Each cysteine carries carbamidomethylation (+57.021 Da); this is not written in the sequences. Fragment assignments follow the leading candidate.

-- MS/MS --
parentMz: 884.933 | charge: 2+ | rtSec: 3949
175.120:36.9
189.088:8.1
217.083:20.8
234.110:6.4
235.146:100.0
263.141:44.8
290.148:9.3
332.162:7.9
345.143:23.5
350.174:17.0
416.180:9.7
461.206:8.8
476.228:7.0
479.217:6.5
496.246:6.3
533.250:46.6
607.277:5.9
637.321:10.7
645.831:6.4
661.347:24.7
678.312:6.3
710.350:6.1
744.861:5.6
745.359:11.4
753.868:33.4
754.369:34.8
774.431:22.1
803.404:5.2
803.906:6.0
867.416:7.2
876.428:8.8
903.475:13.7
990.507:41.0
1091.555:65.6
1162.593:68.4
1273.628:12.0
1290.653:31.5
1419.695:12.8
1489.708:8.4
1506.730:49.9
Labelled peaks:
y1 +R: 175.120
y2 +D: 290.148
y3 +W: 476.228
y4 +G: 533.250
y5 +K: 661.347
y6 +L: 774.431
y7 +E: 903.475
y8 +S: 990.507
y9 +T: 1091.555
y10 +A: 1162.593
y11 +Q: 1290.653
y11^2: 645.831
y12 +E: 1419.695
y12^2: 710.350
y13 +S: 1506.730
y13^2: 753.868
y14^2 +V: 803.404
b2 +YV: 263.141
b3 +S: 350.174
b4 +E: 479.217
b5 +Q: 607.277
b6 +A: 678.312
y11-17: 1273.628
y11-17^2: 637.321
y13-17: 1489.708
y13-18^2: 744.861
y13-17^2: 745.359
b3-18: 332.162
b4-18: 461.206
a2: 235.146
precursor-17^2: 876.428
int. TS: 189.088
int. SE: 217.083
int. SEQ: 345.143
int. SEQA: 416.180
y13^2 13C: 754.369
y14^2 13C: 803.906
Candidates, best first:
- YVSEQATSELKGWDR: 99%
Modifications: none
Elemental formula: C77H117N21O27
Monoisotopic mass: 1767.8428 Da
Explained intensity: 98%
Bonds covered: 14 of 14
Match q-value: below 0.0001
Protein: Protein disulfide-isomerase (erp57, Q587N3)
Organism: Bombyx mori
Order taken from the database: none

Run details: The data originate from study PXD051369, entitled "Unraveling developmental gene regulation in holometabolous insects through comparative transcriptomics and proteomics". The biological source of the sample is Bombyx mori. Proteins were digested with trypsin. The instrument in this experiment was Orbitrap Exploris 480; ions were fragmented by HCD.